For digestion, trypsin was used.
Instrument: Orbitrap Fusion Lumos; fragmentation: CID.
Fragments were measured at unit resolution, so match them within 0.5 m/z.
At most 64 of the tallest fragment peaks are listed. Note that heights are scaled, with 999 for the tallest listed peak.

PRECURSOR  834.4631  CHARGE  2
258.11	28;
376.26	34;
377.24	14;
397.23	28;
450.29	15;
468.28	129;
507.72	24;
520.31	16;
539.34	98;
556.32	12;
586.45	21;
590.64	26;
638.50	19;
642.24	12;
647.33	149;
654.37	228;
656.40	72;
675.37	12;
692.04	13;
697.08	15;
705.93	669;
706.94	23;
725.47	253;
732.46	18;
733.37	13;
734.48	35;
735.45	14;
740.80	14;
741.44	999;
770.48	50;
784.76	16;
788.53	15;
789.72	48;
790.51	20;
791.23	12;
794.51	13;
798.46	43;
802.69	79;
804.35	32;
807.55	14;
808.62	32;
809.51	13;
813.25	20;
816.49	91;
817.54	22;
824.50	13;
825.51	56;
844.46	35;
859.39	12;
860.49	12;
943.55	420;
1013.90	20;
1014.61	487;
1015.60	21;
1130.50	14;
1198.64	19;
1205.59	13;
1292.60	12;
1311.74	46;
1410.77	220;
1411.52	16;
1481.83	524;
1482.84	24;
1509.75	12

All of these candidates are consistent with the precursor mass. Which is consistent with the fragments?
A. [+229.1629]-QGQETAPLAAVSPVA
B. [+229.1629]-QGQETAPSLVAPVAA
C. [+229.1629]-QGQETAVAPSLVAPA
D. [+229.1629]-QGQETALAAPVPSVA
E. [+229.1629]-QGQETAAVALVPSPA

Candidate C: [+229.1629]-QGQETAVAPSLVAPA.

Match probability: 99%
Peak annotations: y(3) = 258.11, y(8) = 725.47, b(6) = 844.46, b(7) = 943.55, b(8) = 1014.61, b(10) = 1198.64, b(11) = 1311.74, b(12) = 1410.77, b(13) = 1481.83, y(6)-H2O = 539.34, b(2)-H2O = 397.23, a(6) = 816.49, y(7) or b(4)-H2O = 654.37, p-H2O 2+ = 825.51, b(8) iso1 = 1015.60, b(13) iso1 = 1482.84